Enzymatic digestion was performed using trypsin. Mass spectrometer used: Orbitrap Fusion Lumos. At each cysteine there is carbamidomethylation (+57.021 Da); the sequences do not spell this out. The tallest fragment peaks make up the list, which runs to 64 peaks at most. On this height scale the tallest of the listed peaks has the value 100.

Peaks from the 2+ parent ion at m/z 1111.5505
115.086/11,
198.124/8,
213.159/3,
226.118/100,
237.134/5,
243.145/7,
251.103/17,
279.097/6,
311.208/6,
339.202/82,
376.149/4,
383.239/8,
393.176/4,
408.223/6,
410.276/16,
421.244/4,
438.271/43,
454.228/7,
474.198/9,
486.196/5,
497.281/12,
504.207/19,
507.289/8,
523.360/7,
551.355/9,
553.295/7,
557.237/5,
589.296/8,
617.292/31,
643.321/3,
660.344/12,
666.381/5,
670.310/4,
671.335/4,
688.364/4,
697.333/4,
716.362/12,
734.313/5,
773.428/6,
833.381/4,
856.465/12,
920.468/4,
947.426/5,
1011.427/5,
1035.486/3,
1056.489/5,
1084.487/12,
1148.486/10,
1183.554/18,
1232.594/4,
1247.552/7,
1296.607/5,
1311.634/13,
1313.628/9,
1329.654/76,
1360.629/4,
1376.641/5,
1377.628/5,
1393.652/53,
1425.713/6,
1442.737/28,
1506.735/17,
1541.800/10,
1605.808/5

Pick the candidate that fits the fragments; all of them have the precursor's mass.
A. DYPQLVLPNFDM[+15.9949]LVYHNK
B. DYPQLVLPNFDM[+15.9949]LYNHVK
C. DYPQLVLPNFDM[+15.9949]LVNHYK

The answer is B, DYPQLVLPNFDM[+15.9949]LYNHVK. For the b and y ions, the match counts are 14 for A, 16 for B and 14 for C.

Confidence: very strong
Fragment annotation:
- 339.202: int PQL
- 1329.654: y11-CH4SO
- 1393.652: y11
- 438.271: int PQLV
- 617.292: b5
- 1442.737: y12-CH4SO
- 504.207: b4
- 251.103: a2
- 1506.735: y12
- 716.362: b6
- 497.281: y4
- 660.344: y5
- 856.465: y7-CH4SO
- 1541.800: y13-CH4SO
- 474.198: int PNFD
- 551.355: int PQLVL
- 383.239: y3
- 589.296: a5
- 279.097: b2
- 773.428: y6
- 734.313: int PNFDM[+15.9949]L
- 1605.808: y13
- 486.196: b4-H2O
- 1296.607: y10
- 920.468: y7
- 688.364: a6
- 697.333: y11²⁺
- 376.149: b3
- 643.321: y5-NH3
- 1035.486: y8